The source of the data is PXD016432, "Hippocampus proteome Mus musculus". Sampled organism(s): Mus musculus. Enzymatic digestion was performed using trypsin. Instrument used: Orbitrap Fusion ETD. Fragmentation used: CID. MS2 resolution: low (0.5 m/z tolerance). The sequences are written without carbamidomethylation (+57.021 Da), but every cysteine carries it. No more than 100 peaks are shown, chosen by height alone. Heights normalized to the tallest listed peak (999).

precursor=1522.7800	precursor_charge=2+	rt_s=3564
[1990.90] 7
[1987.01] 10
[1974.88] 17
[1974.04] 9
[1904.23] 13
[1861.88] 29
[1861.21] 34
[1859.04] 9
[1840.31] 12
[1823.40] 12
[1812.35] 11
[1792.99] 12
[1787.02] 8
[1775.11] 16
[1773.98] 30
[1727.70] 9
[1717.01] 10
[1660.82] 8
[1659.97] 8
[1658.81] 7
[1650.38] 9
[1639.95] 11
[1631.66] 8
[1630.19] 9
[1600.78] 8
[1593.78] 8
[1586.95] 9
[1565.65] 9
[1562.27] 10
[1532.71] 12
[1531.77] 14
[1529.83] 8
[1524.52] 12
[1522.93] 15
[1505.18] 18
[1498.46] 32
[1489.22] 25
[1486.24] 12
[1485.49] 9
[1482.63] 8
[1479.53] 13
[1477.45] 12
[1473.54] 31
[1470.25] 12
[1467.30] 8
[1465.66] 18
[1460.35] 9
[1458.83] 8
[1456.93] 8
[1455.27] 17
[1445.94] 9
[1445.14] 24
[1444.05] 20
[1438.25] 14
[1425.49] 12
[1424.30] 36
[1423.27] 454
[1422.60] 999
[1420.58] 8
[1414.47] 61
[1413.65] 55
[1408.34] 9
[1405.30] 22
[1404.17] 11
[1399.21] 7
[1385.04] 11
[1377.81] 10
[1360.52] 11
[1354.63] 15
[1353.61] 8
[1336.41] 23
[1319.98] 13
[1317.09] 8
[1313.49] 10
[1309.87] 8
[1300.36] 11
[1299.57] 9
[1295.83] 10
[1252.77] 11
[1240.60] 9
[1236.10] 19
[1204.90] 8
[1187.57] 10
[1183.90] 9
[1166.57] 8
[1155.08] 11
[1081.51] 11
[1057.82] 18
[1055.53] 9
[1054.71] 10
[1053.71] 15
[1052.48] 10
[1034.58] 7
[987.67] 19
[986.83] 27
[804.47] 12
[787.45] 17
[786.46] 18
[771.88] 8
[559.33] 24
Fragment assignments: 559.33 -> y5, 1413.65 -> y28-H2O++, 1422.60 -> y28++, 1861.88 -> y18
Proposed sequence: TVPPAVTGVTFLSGGQSEEEASIN(+0.98)LNAINK
Confidence in the match: very weak
Other possibilities: TVPPAVTGVTFLSGGQSEEEASINLNAINK via the M+1 peak - very weak; TVPPAVTGVTFLSGGQ(+0.98)SEEEASINLNAINK - very weak; TVPPAVTGVTFLSGGQSEEEASINLN(+0.98)AINK - very weak